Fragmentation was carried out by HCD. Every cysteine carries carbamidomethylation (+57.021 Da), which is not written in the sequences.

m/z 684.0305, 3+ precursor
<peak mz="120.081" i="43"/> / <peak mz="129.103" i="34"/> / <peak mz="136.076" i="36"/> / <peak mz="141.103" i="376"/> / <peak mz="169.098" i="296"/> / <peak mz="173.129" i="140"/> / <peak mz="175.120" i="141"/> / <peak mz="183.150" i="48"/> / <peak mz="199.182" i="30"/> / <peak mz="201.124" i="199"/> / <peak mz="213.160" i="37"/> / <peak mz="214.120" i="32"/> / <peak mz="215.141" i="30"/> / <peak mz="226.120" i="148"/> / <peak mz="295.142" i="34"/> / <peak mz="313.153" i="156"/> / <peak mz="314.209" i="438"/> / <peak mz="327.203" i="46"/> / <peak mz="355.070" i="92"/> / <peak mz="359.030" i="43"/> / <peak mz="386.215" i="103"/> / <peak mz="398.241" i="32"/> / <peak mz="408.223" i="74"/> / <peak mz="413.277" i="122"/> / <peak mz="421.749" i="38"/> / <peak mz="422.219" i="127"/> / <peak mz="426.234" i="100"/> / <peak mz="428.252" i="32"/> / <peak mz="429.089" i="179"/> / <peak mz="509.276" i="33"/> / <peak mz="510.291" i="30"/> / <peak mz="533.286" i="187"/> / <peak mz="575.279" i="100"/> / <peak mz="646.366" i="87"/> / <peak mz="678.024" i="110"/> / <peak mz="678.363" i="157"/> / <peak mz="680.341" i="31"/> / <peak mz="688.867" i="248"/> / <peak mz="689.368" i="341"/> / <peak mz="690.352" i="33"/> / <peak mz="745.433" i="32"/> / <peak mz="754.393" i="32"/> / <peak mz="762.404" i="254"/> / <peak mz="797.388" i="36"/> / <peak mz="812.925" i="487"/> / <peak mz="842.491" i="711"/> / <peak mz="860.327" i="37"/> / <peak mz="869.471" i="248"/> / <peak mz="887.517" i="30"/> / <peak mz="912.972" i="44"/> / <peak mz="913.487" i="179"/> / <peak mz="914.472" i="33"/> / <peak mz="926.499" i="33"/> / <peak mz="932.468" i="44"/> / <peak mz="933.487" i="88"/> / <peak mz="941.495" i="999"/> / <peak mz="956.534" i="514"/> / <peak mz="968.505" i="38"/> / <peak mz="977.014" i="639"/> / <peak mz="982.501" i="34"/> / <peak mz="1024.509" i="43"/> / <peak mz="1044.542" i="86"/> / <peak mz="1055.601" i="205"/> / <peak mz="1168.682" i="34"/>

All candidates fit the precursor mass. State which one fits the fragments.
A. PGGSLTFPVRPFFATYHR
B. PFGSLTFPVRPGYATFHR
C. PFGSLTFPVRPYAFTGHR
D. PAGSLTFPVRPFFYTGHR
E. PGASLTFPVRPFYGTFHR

D (PAGSLTFPVRPFFYTGHR). Per candidate, the matched b and y ions number 2 for A, 2 for B, 2 for C, 13 for D and 11 for E.

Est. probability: 99%
Ion assignments: 120.081 = imm(F) | 136.076 = imm(Y) | 141.103 = a_2 | 169.098 = b_2 | 173.129 = internal SL-CO | 175.120 = y_1 | 201.124 = internal SL | 215.141 = internal LT | 226.120 = b_3 | 295.142 = b_4-H2O | 313.153 = b_4 | 398.241 = a_5 | 408.223 = b_5-H2O | 426.234 = b_5 | 509.276 = b_6-H2O | 678.024 = precursor-H2O(3+) | 678.363 = precursor-NH3(3+) | 688.867 = y_11(2+) | 689.368 = y_11(2+)+i | 762.404 = y_12(2+) | 812.925 = y_13(2+) | 869.471 = y_14(2+) | 912.972 = y_15(2+) | 941.495 = y_16(2+) | 968.505 = y_17-NH3(2+) | 977.014 = y_17(2+) | 1024.509 = y_8